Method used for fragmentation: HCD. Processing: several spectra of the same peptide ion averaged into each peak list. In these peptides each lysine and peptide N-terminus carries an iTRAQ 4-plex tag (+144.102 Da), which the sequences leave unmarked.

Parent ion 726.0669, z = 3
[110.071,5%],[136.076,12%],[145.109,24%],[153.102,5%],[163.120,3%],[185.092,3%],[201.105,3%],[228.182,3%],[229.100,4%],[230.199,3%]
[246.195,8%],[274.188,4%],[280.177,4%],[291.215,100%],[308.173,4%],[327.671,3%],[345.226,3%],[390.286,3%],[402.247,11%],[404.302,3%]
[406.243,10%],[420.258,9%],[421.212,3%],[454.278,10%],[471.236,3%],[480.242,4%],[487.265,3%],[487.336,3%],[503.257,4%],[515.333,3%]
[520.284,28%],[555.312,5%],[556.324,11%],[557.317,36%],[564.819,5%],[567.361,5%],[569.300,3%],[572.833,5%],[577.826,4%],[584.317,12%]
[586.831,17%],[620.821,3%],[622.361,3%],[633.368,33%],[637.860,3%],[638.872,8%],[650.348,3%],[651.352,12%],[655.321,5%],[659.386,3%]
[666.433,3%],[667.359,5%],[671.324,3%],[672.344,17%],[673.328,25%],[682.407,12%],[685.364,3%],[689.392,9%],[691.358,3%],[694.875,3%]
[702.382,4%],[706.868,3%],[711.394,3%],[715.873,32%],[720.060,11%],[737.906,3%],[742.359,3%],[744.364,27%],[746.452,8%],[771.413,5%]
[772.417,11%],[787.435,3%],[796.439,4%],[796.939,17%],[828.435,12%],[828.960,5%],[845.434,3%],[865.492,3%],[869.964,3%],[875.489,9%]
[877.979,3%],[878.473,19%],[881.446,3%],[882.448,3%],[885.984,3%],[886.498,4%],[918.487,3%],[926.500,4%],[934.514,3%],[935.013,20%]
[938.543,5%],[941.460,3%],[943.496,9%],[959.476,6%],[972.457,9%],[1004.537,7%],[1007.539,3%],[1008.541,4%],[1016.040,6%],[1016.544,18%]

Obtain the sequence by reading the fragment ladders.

Taking the precursor at m/z 726.0669 with its charge of 3+, we get a neutral mass of 2175.179 Da.

y-ion series, C-terminus onward, starting at 19.018 (water plus a proton):
y1 291.215: +272.197 = K(+144.10)
y2 406.243: +115.028 = D
y3 520.284: +114.041 = N
y4 633.368: +113.084 = L/I
y5 746.452: +113.084 = L/I
y6 875.489: +129.037 = E
y7 1004.537: +129.048 = E
MH+ minus the last y ion: 1171.65 = an unassigned stretch

b ladder, starting at 1.007 for a proton, read from the N-terminus:
b1 308.173: +307.166 = Y with the terminal +144.10
b3 584.317: +276.144 = possibly L/I + Y (order not shown)
b4 685.364: +101.047 = T

From b 685.364, y 1004.537 and the neutral mass: 487.29 = an unassigned stretch

Partial sequence: Y<gap 276.144>T<gap 487.29>EELLNDK. L stands for leucine or isoleucine, which have the same mass.

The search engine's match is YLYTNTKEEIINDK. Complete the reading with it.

The gap of 276.144 is LY, calculated 276.147.
The gap of 487.29 is NTK[iTRAQ4plex], calculated 487.288.
Its calculated mass is 2175.179 Da, and the precursor gives 2175.179.

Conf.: confident, 99%
Peak identities: {"291.215": "y1", "406.243": "y2", "520.284": "y3", "633.368": "y4", "746.452": "y5", "875.489": "y6", "1004.537": "y7", "638.872": "y8²⁺", "689.392": "y9²⁺", "796.939": "y11²⁺", "878.473": "y12²⁺", "935.013": "y13²⁺", "308.173": "b1", "584.317": "b3", "685.364": "b4", "586.831": "b7²⁺", "651.352": "b8²⁺", "715.873": "b9²⁺", "772.417": "b10²⁺", "828.960": "b11²⁺", "885.984": "b12²⁺", "943.496": "b13²⁺", "274.188": "y1-NH3", "503.257": "y3-NH3", "737.906": "y10-NH3²⁺", "869.964": "y12-NH3²⁺", "926.500": "y13-NH3²⁺", "667.359": "b4-H2O", "882.448": "b6-H2O", "577.826": "b7-H2O²⁺", "706.868": "b9-H2O²⁺", "280.177": "a1", "556.324": "a3", "720.060": "p-H2O³⁺", "402.247": "internal-KE", "136.076": "imm(Y)", "145.109": "whole tag", "886.498": "b12²⁺+i"}